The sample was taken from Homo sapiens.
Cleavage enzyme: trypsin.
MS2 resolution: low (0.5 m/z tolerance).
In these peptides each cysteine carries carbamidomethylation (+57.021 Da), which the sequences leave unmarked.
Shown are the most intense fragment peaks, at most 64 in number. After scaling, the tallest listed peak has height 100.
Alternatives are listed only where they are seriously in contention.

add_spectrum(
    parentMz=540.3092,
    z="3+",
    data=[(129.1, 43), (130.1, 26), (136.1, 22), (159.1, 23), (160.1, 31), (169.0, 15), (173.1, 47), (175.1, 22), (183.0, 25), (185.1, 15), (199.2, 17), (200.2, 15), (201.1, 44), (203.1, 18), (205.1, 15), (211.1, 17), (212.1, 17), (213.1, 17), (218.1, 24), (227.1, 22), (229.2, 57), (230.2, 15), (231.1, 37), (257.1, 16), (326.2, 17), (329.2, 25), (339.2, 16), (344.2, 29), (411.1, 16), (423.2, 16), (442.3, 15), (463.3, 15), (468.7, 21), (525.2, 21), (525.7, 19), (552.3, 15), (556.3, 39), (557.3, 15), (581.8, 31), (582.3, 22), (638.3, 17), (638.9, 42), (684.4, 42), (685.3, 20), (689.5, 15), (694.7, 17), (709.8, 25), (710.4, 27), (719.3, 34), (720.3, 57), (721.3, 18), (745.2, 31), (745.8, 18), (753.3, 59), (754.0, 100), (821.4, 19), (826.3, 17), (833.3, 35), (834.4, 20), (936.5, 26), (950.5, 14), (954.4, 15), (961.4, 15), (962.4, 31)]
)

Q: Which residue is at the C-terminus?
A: Lysine (K).

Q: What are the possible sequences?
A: ISE(me)ILLDHGAPIQAK
Match probability: 90%

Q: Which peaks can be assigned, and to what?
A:
218.1  y2
556.3  y5
684.4  y7
821.4  y8
411.1  y8^2
936.5  y9
525.2  y10^2
581.8  y11^2
638.3  y12^2
709.8  y13^2
753.3  y14^2
201.1  b2
344.2  b3
129.1  y1-18
329.2  y3-17
442.3  y4-17
326.2  b3-18
552.3  b5-18
173.1  a2
468.7  y9^2 or b8^2
557.3  y5+i
685.3  y7+i

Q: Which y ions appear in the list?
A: y2, y5, y7, y8, y9, y10, y11, y12, y13 and y14.

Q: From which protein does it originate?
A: Ankyrin-1 (ANK1, P16157), residues 287 to 301.

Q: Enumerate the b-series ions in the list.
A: b2 and b3.